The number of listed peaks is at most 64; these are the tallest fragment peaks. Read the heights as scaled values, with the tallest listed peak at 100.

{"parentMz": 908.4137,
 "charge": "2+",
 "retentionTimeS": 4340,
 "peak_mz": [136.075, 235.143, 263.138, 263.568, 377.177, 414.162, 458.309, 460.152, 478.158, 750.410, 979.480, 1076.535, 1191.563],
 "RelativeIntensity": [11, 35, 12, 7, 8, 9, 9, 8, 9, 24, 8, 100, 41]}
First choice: YVNTM(ox)DPNDEYAIVR (confident, 99%)
Formula: C78H118N20O28S
Mass error: -0.9 ppm
Matched intensity: 92%
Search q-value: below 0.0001
Protein's organism: Chlamydomonas reinhardtii
Annotated peaks:
136.075  imm Y
235.143  a2
263.138  b2
377.177  b3
458.309  y4
478.158  internal NTM(ox)D
750.410  y6
979.480  y8
1076.535  y9
1191.563  y10

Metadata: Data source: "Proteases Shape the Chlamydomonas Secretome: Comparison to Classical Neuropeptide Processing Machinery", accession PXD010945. The sample is from Chlamydomonas reinhardtii. Soluble secretome of mating Chlamydomonas reinhardtii gametes (plus and minus mixed) was analysed to find proteases and cleaved extracellular matrix proteins such as pherophorins. Proteins were fractionated by SDS-PAGE gel slices and identified by LC-MS/MS. Runs are replicate secretome preparations without a comparison between conditions. Sample details: material: soluble secretome of mating gametes; extract: SDS-PAGE gel slice, tryptic digest. The proteins had been digested by trypsin. The measurements were made on Orbitrap Fusion.